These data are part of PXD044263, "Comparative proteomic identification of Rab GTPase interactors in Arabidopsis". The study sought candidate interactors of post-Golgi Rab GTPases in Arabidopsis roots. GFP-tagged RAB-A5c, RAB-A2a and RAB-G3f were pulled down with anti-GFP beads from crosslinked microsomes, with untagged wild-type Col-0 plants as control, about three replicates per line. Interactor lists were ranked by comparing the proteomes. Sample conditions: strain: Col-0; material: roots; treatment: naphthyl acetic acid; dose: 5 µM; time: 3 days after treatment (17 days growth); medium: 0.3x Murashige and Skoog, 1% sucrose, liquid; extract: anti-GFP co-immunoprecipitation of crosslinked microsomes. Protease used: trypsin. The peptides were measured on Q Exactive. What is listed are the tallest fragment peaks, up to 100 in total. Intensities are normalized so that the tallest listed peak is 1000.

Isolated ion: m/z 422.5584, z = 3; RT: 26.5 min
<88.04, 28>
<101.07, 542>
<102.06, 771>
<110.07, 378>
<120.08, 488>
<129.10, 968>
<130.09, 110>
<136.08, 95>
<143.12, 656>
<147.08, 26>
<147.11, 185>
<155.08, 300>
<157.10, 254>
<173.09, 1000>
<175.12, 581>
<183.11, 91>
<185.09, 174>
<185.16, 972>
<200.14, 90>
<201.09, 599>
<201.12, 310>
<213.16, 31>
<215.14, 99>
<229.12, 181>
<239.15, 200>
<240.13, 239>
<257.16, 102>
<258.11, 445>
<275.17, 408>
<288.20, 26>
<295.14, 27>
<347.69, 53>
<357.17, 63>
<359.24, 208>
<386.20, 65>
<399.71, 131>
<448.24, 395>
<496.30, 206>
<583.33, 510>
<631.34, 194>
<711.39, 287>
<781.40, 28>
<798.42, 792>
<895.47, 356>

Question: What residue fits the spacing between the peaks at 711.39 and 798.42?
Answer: The match is serine (S): gap 87.03, residue mass 87.03.

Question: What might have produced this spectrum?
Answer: {"AEGIPSQSHAIR": 0.99}

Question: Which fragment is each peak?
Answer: y1 175.12; y2 288.20; y3 359.24; y4 496.30; y5 583.33; y6 711.39; y7 798.42; y7++ 399.71; y8 895.47; y8++ 448.24; b2 201.09; b3 258.11; y6-NH3++ 347.69; y7-NH3 781.40; a2 173.09; int(PS-CO) 157.10; int(PS) 185.09; immonium Q 101.07; immonium E 102.06; immonium H 110.07

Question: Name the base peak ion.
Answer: m/z 173.09 = a2; the first 2 residues (AE), charge 1+, minus CO.